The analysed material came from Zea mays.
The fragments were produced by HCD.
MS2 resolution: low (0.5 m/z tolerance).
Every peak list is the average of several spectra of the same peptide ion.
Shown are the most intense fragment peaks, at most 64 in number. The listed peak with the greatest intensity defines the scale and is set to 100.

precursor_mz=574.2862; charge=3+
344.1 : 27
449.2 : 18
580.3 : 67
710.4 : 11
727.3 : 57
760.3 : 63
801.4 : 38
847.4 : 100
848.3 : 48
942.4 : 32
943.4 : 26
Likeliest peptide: VHTEIFFSDGNIWR
ID confidence: 90%
Competing matches: nothing close
Modifications: none | Molecular formula: C80H113N21O22 | Matched intensity: 80%
Explained peaks:
344.1,y2-NH3
449.2,b4-H2O
580.3,b5
710.4,b6-NH3
727.3,b6
760.3,y6
847.4,y7
848.3,y7 isotope